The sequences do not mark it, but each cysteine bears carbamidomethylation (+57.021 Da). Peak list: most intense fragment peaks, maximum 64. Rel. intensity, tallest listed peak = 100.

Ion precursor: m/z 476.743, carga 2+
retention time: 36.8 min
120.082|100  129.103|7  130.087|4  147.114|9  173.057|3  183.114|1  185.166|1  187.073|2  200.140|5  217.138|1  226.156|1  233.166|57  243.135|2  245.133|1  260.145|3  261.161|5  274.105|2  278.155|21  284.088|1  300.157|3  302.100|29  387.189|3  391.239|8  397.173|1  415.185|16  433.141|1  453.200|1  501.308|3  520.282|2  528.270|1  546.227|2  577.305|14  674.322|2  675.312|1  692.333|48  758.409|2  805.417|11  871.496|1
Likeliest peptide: FIDGEIMK, very strong, 99%
Calculated mass: 951.4736 Da; Matched intensity: 93%; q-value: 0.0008; From protein: Transcriptional repressor CTCFL-like (LOC113503682, A0A7E5WLA4); Protein positions: 521-528; Organism: Trichoplusia ni; Measured neutral mass: 951.471 Da; Residues the ladder does not order: none
Matched peaks: 120.082 F immonium; 233.166 a2+; 692.333 y6+; 302.100 DGE internal; 278.155 y2+; 415.185 IDGE internal; 577.305 y5+; 805.417 y7+; 147.114 y1+; 391.239 y3+; 129.103 y1-H2O+; 261.161 b2+; 130.087 y1-NH3+; 300.157 GEI internal; 173.057 DG internal; 260.145 y2-H2O+; 674.322 y6-H2O+; 520.282 y4+; 187.073 GE internal; 243.135 EI internal; 284.088 DGE-H2O internal; 217.138 IM-CO internal; 245.133 IM internal; 675.312 y6-NH3+

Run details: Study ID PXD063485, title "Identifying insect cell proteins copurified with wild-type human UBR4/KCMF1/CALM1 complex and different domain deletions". Species of origin: Trichoplusia ni. Experimental condition: strain: High Five cells; material: purified recombinant human UBR4/KCMF1/CALM1 complex with copurified insect proteins; extract: HisTrap affinity and size-exclusion purification. Protease used: trypsin. MS instrument: Orbitrap Exploris 480 | fragmentation: HCD.